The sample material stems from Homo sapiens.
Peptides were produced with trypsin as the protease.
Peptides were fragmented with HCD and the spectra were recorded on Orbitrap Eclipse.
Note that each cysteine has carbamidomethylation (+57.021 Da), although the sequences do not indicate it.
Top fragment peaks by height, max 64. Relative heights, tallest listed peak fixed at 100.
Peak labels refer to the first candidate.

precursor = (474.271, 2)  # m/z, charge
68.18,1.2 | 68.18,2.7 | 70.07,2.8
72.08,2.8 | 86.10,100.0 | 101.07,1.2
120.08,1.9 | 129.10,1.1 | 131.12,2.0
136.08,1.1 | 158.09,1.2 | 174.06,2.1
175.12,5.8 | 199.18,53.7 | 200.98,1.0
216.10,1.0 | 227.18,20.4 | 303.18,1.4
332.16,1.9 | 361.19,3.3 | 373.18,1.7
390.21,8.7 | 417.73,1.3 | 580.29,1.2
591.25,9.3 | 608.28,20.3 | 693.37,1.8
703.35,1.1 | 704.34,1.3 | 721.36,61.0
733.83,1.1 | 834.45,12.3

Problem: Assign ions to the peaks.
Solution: 86.10 [Imm-L/I]; 101.07 [Imm-Q]; 158.09 [y1-NH3]; 175.12 [y1]; 199.18 [a2]; 216.10 [internal-SQ]; 227.18 [b2]; 303.18 [y2]; 332.16 [internal-LW(+31.99)]; 361.19 [y5(2+)]; 373.18 [y3-NH3]; 390.21 [y3]; 417.73 [y6(2+)]; 591.25 [y4-NH3]; 608.28 [y4]; 703.35 [y5-H2O]; 704.34 [y5-NH3]; 721.36 [y5]; 834.45 [y6]

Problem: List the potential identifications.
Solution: LLLW(+31.99)SQR
Match confidence: probable, 90%

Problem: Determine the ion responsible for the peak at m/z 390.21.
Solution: The ion y3 accounts for m/z 390.21: the last 3 residues (SQR), charge 1+.